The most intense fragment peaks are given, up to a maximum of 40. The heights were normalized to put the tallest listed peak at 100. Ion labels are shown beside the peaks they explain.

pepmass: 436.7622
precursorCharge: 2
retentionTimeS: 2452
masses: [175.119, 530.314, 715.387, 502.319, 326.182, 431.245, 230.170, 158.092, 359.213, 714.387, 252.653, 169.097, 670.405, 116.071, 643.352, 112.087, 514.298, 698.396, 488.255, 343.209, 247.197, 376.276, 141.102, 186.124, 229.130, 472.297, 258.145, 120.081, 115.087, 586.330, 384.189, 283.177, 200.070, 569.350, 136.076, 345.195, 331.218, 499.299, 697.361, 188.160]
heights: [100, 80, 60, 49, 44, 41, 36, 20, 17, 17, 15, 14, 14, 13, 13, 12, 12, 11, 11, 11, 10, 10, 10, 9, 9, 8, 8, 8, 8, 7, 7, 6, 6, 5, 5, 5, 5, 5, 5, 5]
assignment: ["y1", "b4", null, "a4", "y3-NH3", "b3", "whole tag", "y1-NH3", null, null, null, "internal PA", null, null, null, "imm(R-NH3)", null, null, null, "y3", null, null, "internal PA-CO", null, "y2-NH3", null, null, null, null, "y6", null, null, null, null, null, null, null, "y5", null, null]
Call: (tmt)-GSGVPAR
Assignment confidence: 99%
Monoisotopic mass: 871.5079 Da | Precursor error: +2.3 ppm | Share of listed intensity explained: 60% | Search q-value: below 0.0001 | Neutral mass: 871.510 Da

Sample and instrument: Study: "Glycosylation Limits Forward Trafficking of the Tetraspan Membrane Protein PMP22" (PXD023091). Source species: Homo sapiens. Recorded for this sample: strain: HEK293; material: cell lysate; treatment: anti-myc co-immunoprecipitation (PMP22 bait); extract: anti-myc immunoprecipitate; method: TMT 6-plex, MudPIT LC-MS/MS. Protease: trypsin. Fragmented by HCD.